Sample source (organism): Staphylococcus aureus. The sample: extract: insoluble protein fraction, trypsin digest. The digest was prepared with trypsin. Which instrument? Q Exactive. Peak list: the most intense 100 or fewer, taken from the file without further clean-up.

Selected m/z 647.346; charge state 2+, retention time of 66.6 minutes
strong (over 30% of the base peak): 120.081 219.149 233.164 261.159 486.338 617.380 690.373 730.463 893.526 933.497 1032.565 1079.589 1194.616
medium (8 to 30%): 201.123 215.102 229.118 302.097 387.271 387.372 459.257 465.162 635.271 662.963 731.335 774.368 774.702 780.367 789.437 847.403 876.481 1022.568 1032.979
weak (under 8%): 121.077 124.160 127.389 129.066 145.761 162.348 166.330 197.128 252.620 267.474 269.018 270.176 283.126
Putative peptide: VDGEYIMVLVR (confidence 99%)
Chemical formula: C58H96N14O17S | Cleavages seen: 8 of 10 | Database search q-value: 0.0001 | Protein match: Proline--tRNA ligase (proS, Q99UK9) | Precursor neutral mass: 1292.677 Da | Stretches of unproven order: L9-R11
Fragment annotation:
387.271 y3 +LVR
486.338 y4 +V
617.380 y5 +M
730.463 y6 +I
893.526 y7 +Y
1022.568 y8 +E
1079.589 y9 +G
1194.616 y10 +D
215.102 b2 +VD
302.097 int. DGE
465.162 int. DGEY